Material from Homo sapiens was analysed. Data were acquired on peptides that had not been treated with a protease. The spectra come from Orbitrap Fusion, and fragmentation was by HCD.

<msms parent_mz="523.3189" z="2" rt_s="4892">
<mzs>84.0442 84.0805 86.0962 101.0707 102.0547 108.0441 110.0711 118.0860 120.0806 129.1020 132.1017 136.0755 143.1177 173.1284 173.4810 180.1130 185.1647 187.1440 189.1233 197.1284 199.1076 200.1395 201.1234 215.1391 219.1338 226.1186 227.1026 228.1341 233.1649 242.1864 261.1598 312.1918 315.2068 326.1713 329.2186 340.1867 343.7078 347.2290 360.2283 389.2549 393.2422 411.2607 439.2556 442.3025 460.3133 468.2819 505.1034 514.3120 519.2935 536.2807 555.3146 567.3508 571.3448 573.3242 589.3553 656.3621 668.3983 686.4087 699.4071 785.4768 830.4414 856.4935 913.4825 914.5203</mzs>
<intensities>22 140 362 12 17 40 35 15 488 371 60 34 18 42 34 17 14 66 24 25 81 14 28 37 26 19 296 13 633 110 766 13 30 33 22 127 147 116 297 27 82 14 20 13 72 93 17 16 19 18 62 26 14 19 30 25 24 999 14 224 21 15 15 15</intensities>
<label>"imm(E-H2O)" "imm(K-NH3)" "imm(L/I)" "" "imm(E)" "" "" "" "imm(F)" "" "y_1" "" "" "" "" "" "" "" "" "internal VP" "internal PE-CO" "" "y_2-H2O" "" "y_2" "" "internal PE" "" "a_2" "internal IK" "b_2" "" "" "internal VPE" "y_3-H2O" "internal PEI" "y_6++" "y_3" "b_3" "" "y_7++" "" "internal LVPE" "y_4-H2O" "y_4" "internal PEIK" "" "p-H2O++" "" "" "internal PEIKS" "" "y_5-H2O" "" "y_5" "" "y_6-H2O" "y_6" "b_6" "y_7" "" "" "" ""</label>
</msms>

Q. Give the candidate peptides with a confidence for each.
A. FLVPEIKSL (0.99)

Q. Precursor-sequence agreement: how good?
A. The theoretical m/z is 523.3182, which gives an error of +1.3 ppm.